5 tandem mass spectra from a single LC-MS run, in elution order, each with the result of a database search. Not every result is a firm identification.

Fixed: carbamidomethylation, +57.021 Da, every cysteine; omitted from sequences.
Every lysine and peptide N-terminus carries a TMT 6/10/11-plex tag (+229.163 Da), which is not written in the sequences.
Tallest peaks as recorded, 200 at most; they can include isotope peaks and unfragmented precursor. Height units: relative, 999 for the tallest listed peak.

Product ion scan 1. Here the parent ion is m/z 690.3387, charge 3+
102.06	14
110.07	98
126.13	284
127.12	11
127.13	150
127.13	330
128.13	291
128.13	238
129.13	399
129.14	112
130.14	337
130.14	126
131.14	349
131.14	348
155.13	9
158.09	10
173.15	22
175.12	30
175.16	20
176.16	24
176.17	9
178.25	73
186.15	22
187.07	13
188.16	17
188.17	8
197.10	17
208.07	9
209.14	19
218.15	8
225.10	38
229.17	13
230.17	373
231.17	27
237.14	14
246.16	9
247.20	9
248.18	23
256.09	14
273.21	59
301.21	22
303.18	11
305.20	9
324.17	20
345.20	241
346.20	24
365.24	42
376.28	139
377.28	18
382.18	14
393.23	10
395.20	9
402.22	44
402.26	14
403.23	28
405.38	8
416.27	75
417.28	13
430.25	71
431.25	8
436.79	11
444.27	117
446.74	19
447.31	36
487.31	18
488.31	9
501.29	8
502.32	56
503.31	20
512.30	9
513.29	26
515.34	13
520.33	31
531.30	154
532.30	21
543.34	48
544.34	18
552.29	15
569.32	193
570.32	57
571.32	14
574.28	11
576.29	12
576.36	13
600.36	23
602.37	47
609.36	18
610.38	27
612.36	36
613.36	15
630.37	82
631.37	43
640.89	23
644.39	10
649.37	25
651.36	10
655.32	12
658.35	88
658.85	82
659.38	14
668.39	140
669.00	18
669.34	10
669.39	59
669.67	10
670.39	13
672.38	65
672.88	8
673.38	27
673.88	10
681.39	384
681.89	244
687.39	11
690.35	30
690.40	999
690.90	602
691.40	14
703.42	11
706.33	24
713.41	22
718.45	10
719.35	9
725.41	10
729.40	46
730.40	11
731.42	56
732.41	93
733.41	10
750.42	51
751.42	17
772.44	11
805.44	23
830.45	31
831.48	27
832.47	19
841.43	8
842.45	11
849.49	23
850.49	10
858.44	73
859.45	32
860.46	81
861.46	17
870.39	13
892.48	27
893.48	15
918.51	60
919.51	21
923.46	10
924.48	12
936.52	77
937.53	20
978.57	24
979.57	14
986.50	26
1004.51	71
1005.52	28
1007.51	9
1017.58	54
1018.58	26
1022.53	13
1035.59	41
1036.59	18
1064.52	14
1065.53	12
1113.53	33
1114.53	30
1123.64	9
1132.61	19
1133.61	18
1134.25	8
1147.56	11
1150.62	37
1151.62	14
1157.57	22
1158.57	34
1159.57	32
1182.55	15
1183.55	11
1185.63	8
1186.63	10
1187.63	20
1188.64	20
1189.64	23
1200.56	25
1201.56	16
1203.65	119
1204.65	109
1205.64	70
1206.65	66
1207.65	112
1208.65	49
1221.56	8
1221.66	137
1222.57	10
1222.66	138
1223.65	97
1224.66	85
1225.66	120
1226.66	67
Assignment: AEIEGEM(ox)GDSHVGLH(ox)AR - 75%
Peak annotations: E immonium 102.06, H immonium 110.07, reporter 126.13, reporter 127.12, reporter 127.13, reporter 127.13, reporter 128.13, reporter 128.13, reporter 129.13, reporter 129.14, reporter 130.14, reporter 130.14, reporter 131.14, reporter 131.14, y1-NH3 158.09, y1 175.12, whole tag 230.17, whole tag 13C 231.17, y2 246.16, a1 273.21, b1 301.21, y3-NH3 382.18, a2 402.26, b2 430.25, b2 13C 431.25, y8^2 446.74, y4 512.30, a3 515.34, b3 543.34, b3 13C 544.34, y5-NH3 552.29, y5 569.32, y5 13C 570.32, y5 13C2 571.32, y6-NH3 651.36, y6 668.39, prec-CH4SO^3 669.00, y6 13C 669.39, y6 13C2 670.39, b4 672.38, b4 13C 673.38, b5 729.40, b5 13C 730.40, y7 805.44, a6 830.45, b6 858.44, b6 13C 859.45, y8 892.48, y8 13C 893.48, y9 1007.51, y10 1064.52, y10 13C 1065.53, b9-CH4SO 1113.53, b9-CH4SO 13C 1114.53, y11-CH4SO 1147.56, b10-CH4SO 1200.56, b10-CH4SO 13C 1201.56

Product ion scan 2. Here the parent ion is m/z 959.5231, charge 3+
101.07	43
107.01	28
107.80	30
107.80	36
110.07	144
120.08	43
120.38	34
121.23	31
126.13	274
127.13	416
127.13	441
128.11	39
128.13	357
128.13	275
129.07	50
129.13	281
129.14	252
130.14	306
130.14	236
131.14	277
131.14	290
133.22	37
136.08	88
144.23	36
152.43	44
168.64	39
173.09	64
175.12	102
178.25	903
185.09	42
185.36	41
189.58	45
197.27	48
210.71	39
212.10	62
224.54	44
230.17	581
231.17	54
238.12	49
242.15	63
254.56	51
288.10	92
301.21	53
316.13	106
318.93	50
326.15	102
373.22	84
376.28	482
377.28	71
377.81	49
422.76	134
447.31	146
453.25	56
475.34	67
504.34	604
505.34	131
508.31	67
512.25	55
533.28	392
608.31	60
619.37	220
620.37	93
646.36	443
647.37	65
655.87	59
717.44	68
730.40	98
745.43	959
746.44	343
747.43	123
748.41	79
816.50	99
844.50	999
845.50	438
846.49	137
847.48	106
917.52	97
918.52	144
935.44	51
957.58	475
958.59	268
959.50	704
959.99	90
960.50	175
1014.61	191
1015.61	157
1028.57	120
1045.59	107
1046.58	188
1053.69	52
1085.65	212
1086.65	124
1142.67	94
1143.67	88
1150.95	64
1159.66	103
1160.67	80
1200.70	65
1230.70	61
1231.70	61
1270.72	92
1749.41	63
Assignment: STDIVVIGAGGAGM(ox)TAAIQ(deam)AVQDGAK - 85%; alternatively STDIVVIGAGGAGM(ox)TAAIQAVQ(deam)DGAK - 10%
The site of the modification is ambiguous.
Modifications: oxidation on M14 and deamidation on Q19
Error: +3.8 ppm
Protein match: Urocanate reductase (Dhaf_4309, B8FUP4)
Organism: Desulfitobacterium hafniense
Peak annotations under the best match: Q immonium 101.07, reporter 126.13, reporter 127.13, reporter 127.13, reporter 128.13, reporter 128.13, int(GA) 129.07, reporter 129.13, reporter 129.14, reporter 130.14, reporter 130.14, reporter 131.14, reporter 131.14, int(TA) 173.09, whole tag 230.17, whole tag 13C 231.17, int(IGA) 242.15, y1 376.28, y1 13C 377.28, y2 447.31, y3 504.34, y3 13C 505.34, b3 533.28, y4 619.37, y4 13C 620.37, b4 646.36, b4 13C 647.37, a5 717.44, y5-NH3 730.40, b5 745.43, b5 13C 746.44, y5 747.43, a6 816.50, b6 844.50, b6 13C 845.50, y6 846.49, y7 917.52, b7 957.58, b7 13C 958.59, b8 1014.61, b8 13C 1015.61, y8-H2O 1028.57, y8 1046.58, b9 1085.65, b9 13C 1086.65, b10 1142.67, b10 13C 1143.67, y9 1159.66, y9 13C 1160.67, y10 1230.70, y10 13C 1231.70, b12 1270.72

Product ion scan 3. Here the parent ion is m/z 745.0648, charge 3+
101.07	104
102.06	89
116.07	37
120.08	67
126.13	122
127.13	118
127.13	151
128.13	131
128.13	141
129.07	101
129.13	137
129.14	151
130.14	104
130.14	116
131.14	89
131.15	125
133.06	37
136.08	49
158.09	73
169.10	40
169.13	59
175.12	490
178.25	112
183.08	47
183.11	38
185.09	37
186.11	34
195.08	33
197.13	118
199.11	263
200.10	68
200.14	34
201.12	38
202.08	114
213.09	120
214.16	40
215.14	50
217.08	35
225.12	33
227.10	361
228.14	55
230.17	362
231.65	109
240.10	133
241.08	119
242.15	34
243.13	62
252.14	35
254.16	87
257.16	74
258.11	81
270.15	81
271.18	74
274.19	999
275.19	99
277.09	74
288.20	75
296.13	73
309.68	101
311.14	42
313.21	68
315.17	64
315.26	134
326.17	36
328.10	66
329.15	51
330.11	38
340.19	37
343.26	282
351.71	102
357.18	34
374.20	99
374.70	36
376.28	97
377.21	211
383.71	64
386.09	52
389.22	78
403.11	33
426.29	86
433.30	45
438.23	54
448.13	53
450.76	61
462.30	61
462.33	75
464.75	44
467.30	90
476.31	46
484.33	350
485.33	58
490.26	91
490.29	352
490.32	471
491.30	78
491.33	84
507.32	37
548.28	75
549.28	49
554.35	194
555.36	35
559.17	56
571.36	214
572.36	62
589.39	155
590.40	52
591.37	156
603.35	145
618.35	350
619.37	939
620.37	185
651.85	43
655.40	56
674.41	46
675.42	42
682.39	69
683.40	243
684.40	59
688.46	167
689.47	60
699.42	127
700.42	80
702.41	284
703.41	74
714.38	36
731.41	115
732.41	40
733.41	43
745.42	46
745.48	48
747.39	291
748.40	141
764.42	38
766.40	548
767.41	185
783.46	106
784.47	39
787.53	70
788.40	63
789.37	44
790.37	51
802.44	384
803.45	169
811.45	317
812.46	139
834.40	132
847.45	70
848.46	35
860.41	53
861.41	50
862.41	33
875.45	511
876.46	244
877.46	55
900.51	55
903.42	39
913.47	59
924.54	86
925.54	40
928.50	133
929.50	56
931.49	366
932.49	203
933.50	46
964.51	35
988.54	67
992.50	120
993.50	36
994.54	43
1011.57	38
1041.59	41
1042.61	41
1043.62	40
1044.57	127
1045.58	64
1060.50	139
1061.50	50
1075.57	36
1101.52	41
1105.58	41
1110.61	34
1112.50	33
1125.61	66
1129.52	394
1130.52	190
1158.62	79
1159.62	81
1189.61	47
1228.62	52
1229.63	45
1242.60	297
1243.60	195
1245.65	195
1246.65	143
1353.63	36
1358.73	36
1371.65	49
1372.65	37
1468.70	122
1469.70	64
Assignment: M(ox)IQEQISNLEAQITDVR - 99%
Modifications: oxidation on M1
Error: +4.6 ppm
Protein match: Keratin, type I cytoskeletal 9 (KRT9, P35527)
Organism: Homo sapiens
Peak annotations: Q immonium 101.07, E immonium 102.06, reporter 126.13, reporter 127.13, reporter 127.13, reporter 128.13, reporter 128.13, reporter 129.13, reporter 129.14, reporter 130.14, reporter 130.14, reporter 131.14, reporter 131.15, y1-NH3 158.09, y1 175.12, whole tag 230.17, y2-NH3 257.16, y2 274.19, y2 13C 275.19, int(EAQ-H2O) 311.14, int(ISN) 315.17, int(EAQ) 329.15, int(NLE) 357.18, b1 377.21, y3 389.22, b2-CH4SO 426.29, a2 462.30, y4 490.26, b2 490.29, b2 13C 491.30, b3-CH4SO 554.35, b3-CH4SO 13C 555.36, y5 603.35, b3 618.35, b4-CH4SO 683.40, b4-CH4SO 13C 684.40, y6-NH3 714.38, y6 731.41, y6 13C 732.41, b4 747.39, b4 13C 748.40, y7 802.44, y7 13C 803.45, b5-CH4SO 811.45, b5-CH4SO 13C 812.46, a5 847.45, a5 13C 848.46, b5 875.45, b5 13C 876.46, b5 13C2 877.46, y8-H2O 913.47, b6-CH4SO 924.54, b6-CH4SO 13C 925.54, y8 931.49, y8 13C 932.49, y8 13C2 933.50, b6 988.54, b7-CH4SO 1011.57, y9 1044.57, y9 13C 1045.58, b7 1075.57, b8-CH4SO 1125.61, y10 1158.62, y10 13C 1159.62, b8 1189.61, y11-NH3 1228.62, y11-NH3 13C 1229.63, y11 1245.65, y11 13C 1246.65, y12 1358.73

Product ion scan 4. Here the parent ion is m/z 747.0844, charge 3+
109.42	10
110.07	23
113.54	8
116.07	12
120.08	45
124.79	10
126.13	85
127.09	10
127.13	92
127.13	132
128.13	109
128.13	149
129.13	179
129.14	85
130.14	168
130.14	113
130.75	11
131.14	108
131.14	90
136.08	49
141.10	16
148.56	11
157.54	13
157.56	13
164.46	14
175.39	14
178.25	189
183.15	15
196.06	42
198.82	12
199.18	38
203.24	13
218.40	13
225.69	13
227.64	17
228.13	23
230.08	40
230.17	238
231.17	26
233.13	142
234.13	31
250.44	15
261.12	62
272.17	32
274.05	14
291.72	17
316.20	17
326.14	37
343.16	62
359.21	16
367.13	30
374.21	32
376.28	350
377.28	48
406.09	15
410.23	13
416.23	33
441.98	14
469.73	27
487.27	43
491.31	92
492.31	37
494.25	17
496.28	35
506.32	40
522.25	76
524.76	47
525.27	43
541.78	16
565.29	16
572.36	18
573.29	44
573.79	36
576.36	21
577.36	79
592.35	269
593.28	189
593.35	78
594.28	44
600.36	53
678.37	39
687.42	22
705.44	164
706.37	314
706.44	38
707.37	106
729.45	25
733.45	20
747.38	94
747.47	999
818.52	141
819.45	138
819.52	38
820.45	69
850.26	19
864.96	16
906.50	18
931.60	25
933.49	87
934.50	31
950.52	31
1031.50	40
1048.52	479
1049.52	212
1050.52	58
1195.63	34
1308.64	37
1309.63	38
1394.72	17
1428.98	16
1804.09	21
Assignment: M(diox)EAILNDPYILITDK - 85%
Modifications: dioxidation on M1
Error: +4.0 ppm
Protein match: Chaperonin GroEL (groEL, B8FNT7)
Organism: Desulfitobacterium hafniense
Peak annotations: reporter 126.13, reporter 127.13, reporter 127.13, reporter 128.13, reporter 128.13, reporter 129.13, reporter 129.14, reporter 130.14, reporter 130.14, reporter 131.14, reporter 131.14, Y immonium 136.08, int(LN) 228.13, int(ND) 230.08, whole tag 230.17, whole tag 13C 231.17, int(PY-CO) 233.13, int(PY-CO) 13C 234.13, int(PY) 261.12, int(LND) 343.16, int(PYI) 374.21, y1 376.28, y1 13C 377.28, y2 491.31, y2 13C 492.31, a2 494.25, b2 522.25, a3 565.29, y3 592.35, b3 593.28, y3 13C 593.35, b3 13C 594.28, a4 678.37, y4-H2O 687.42, y4 705.44, b4 706.37, y4 13C 706.44, b4 13C 707.37, y5 818.52, b5 819.45, y5 13C 819.52, b5 13C 820.45, y6 931.60, b6 933.49, b6 13C 934.50, b7-NH3 1031.50, b7 1048.52, b7 13C 1049.52, b7 13C2 1050.52, b9 1308.64, b9 13C 1309.63

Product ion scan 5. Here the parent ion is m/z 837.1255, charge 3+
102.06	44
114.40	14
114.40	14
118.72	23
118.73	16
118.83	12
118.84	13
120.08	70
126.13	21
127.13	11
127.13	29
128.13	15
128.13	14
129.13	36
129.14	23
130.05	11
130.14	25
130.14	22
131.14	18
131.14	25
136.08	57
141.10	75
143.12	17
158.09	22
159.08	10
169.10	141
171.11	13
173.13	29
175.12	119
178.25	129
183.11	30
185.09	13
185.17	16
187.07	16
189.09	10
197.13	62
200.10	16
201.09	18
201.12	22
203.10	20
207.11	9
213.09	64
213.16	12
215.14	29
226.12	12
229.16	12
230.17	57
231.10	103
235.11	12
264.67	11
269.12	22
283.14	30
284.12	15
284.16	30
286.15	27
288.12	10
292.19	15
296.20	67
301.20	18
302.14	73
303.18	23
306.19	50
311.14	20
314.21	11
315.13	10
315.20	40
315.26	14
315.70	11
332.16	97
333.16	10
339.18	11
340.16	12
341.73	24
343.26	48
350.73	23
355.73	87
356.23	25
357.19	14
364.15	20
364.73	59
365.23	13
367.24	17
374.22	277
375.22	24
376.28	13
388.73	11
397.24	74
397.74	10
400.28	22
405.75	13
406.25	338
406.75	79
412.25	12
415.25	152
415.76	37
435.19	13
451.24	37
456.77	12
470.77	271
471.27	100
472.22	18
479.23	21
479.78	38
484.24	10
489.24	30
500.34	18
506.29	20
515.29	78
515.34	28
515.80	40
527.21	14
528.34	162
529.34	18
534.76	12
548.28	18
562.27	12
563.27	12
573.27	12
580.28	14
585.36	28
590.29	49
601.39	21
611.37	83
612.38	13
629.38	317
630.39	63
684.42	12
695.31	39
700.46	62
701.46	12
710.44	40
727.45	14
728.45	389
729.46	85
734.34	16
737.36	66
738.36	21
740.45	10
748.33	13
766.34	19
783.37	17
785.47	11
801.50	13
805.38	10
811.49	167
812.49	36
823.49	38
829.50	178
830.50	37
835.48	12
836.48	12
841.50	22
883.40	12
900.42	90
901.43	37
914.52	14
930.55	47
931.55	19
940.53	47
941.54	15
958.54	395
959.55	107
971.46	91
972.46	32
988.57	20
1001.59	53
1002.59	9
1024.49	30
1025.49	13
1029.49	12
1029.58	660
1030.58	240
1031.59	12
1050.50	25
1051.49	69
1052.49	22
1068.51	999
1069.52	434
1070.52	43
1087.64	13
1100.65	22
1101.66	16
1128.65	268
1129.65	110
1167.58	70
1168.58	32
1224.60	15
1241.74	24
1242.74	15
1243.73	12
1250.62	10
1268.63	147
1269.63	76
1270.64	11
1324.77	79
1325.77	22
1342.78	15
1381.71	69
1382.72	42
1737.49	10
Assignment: LGQTVTEAVITVPAYFTDAQR - 99%
Modifications: only the fixed ones
Error: +4.8 ppm
Protein match: Chaperone protein DnaK (dnaK, B8FUN4)
Organism: Desulfitobacterium hafniense
Peak annotations: E immonium 102.06, F immonium 120.08, reporter 126.13, reporter 127.13, reporter 127.13, reporter 128.13, reporter 128.13, reporter 129.13, reporter 129.14, reporter 130.14, reporter 130.14, reporter 131.14, reporter 131.14, Y immonium 136.08, int(PA-CO) 141.10, int(AV-CO) 143.12, y1-NH3 158.09, int(DA-CO) 159.08, int(PA) 169.10, int(AV) 171.11, int(TV-CO) 173.13, y1 175.12, int(TV-H2O) 183.11, int(VI-CO) 185.17, int(DA) 187.07, int(VP) 197.13, int(AQ) 200.10, int(EA) 201.09, int(TV) 201.12, int(TE-CO) 203.10, int(AY-CO) 207.11, int(TE-H2O) 213.09, int(VI) 213.16, int(IT) 215.14, whole tag 230.17, int(TE) 231.10, int(AY) 235.11, int(YF-CO) 283.14, int(TEA-H2O) 284.12, y2-NH3 286.15, int(TDA) 288.12, int(VIT-H2O) 296.20, int(TEA) 302.14, y2 303.18, int(YF) 311.14, int(VIT) 314.21, int(DAQ) 315.13, a1 315.26, int(PAY) 332.16, int(PAY) 13C 333.16, b1 343.26, y3-NH3 357.19, int(FTD) 364.15, y3 374.22, y3 13C 375.22, b2 400.28, int(FTDA) 435.19, y4-NH3 472.22, int(PAYF) 479.23, y4 489.24, a3 500.34, int(YFTD) 527.21, b3 528.34, b3 13C 529.34, y9^2 534.76, y5-NH3 573.27, int(PAYFT) 580.28, y5 590.29, a4 601.39, b4-H2O 611.37, b4-H2O 13C 612.38, b4 629.38, b4 13C 630.39, int(PAYFTD) 695.31, a5 700.46, a5 13C 701.46, b5-H2O 710.44, b5 728.45, b5 13C 729.46, y6 737.36, y6 13C 738.36, a6 801.50, b6-H2O 811.49, b6-H2O 13C 812.49, b6 829.50, b6 13C 830.50, y7-NH3 883.40, y7 900.42, y7 13C 901.43, a7 930.55, a7 13C 931.55, b7-H2O 940.53, b7-H2O 13C 941.54, b7 958.54, b7 13C 959.55, y8 971.46, y8 13C 972.46, a8 1001.59, a8 13C 1002.59, b8 1029.58, b8 13C 1030.58, b8 13C2 1031.59, y9-H2O 1050.50, y9-NH3 1051.49, y9-NH3 13C 1052.49, y9 1068.51, y9 13C 1069.52, y9 13C2 1070.52, a9 1100.65, a9 13C 1101.66, b9 1128.65, b9 13C 1129.65, y10 1167.58, y10 13C 1168.58, b10 1241.74, b10 13C 1242.74, y11-H2O 1250.62, y11 1268.63, y11 13C 1269.63, y11 13C2 1270.64, b11-H2O 1324.77, b11-H2O 13C 1325.77, b11 1342.78, y12 1381.71, y12 13C 1382.72

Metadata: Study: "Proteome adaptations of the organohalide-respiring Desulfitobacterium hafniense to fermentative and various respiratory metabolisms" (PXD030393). Material from Desulfitobacterium hafniense DCB-2 was analysed. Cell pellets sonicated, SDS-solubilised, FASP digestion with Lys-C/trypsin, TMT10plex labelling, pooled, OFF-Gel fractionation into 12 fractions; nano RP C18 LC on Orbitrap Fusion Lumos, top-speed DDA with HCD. Experimental condition: strain: DCB-2; material: cells; extract: OFF-Gel peptide fraction; fraction: 01. For digestion, trypsin was used. Instrument: Orbitrap Fusion Lumos; fragmentation: HCD.